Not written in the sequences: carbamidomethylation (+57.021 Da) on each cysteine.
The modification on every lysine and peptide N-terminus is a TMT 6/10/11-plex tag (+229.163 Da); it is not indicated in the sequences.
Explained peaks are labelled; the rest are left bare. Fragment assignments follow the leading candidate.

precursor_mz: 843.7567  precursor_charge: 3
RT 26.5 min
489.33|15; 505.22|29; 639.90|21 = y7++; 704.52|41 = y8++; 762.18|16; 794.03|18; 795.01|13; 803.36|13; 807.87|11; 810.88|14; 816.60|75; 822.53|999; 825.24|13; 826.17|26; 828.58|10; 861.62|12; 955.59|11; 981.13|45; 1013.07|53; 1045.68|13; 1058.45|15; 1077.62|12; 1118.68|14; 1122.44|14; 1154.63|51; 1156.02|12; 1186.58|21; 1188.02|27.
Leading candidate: M(ox)QNSTAEDETAEKDEK
Estimated confidence: 90%
Monoisotopic mass: 2528.2521 Da; Precursor error: -1.5 ppm; Intensity explained: 4%; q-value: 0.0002; Observed mass: 2528.248 Da; Order not shown by the fragments: M1-D8, T10-K16

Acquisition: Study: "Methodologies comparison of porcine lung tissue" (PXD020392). In terms of species, the sample is from Sus scrofa domesticus. The study compares lung proteomes of control pigs and pigs that breathed hydrogen sulfide, using this as a test case for MS2, SPS-MS3 and real-time-search MS3 acquisition of TMT-labelled peptides. All conditions are pooled in one TMT 11-plex, so each run holds a mix of control and H2S samples and differs only in acquisition method. For digestion, trypsin was used. Instrument: Orbitrap Fusion Lumos (fragmentation by CID). Expect fragment mass errors of up to 0.5 m/z.